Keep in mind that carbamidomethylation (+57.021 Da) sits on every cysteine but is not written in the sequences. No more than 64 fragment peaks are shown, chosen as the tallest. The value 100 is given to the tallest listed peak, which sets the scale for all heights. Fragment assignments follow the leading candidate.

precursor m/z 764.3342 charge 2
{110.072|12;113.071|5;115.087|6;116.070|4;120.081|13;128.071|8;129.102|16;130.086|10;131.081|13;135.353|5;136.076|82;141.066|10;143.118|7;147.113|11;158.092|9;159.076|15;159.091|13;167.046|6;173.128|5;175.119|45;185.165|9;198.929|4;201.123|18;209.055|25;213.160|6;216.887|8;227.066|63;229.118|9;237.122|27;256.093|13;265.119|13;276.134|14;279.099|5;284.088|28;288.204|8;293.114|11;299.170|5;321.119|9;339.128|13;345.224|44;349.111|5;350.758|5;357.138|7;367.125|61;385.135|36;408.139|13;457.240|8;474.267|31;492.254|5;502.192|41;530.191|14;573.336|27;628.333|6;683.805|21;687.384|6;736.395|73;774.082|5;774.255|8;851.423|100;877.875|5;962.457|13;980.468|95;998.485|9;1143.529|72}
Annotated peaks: 175.119 is y1 +R; 288.204 is y2 +L; 345.224 is y3 +G; 474.267 is y4 +E; 573.336 is y5 +V; 736.395 is y6 +Y; 851.423 is y7 +D; 980.468 is y8 +E; 1143.529 is y9 +Y; 227.066 is b2 +DQ(-17.03); 284.088 is b3 +G; 385.135 is b4 +T; 158.092 is y1-NH3; 457.240 is y4-NH3; 962.457 is y8-H2O; 209.055 is b2-H2O; 367.125 is b4-H2O; 530.191 is b5-H2O; 774.255 is b7-H2O; 256.093 is a3; 357.138 is a4; 131.081 is int GT-CO; 141.066 is int GT-H2O; 159.076 is int GT; 201.123 is int VE-CO; 229.118 is int VE; 237.122 is int TY-CO; 265.119 is int TY; 279.099 is int DY; 293.114 is int YE; 408.139 is int YED; 136.076 is Imm-Y
Hits:
1) DQ(-17.03)GTYEDYVEGLR, likely
Neutral mass: 1526.654 Da

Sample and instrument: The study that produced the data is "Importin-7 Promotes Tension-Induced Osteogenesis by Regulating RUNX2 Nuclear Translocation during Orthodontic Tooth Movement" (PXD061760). In terms of species, the sample is from Rattus norvegicus. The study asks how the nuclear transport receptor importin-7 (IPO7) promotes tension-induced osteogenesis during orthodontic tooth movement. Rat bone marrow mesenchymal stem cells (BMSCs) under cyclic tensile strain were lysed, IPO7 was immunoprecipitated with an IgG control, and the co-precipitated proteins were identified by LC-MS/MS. Recorded for this sample: material: bone marrow mesenchymal stem cells (lysate); pull-down: IgG control; extract: immunoprecipitate. The enzyme used for digestion was trypsin. Mass spectrometer: Q Exactive. Note that fragments of known charge are reported as if singly charged.